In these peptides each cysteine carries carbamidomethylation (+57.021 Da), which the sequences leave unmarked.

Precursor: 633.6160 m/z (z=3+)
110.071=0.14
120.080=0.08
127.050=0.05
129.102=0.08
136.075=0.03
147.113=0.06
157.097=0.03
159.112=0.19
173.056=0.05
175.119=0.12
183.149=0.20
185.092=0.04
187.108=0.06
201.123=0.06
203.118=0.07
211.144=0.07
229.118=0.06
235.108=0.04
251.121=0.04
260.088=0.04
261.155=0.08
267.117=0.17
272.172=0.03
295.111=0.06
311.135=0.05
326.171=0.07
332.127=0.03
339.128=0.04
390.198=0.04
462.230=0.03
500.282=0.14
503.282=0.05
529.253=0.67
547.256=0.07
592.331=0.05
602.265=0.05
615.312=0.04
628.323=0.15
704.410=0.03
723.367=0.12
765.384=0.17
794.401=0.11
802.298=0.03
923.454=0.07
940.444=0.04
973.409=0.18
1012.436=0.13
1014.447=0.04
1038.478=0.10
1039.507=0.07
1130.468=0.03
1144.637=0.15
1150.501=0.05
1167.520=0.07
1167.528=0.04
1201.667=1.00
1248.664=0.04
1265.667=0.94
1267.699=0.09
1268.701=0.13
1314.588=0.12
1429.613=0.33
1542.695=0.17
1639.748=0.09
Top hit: GDSPIDFEDSAHVPCPR
How sure: 99%
Next best: nothing close
Mods: only the fixed ones
Formula: C80H119N23O29S
Intensity explained: 35%
Bonds covered: 13 of 16
Protein match: Acetyl-CoA carboxylase 1 (ACACA, Q13085)
Organism: Homo sapiens
Measured neutral mass: 1897.826 Da
Residues whose order the peaks leave open: G1-D2, S10-A11, P14-C15
Fragment ions:
m/z 110.071: Imm-H
m/z 120.080: Imm-F
m/z 173.056: b2
m/z 175.119: y1
m/z 260.088: b3
m/z 272.172: y2
m/z 326.171: PID internal
m/z 339.128: b4-H2O
m/z 462.230: y8++
m/z 529.253: y4
m/z 547.256: y14+++
m/z 628.323: y5
m/z 765.384: y6
m/z 923.454: y8
m/z 1038.478: y9
m/z 1150.501: y10-NH3
m/z 1167.520: y10
m/z 1314.588: y11
m/z 1429.613: y12
m/z 1542.695: y13
m/z 1639.748: y14

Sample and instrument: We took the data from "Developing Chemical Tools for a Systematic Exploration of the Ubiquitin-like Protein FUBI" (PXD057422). Sample organism: Homo sapiens. The sample: strain: HEK293T; material: cell lysate pulldown; extract: neutravidin affinity pulldown. The sample was digested using trypsin. The measurements were made on Orbitrap Exploris 480. The peak lists were processed by MaxQuant, which moves fragments of known charge to their 1+ m/z.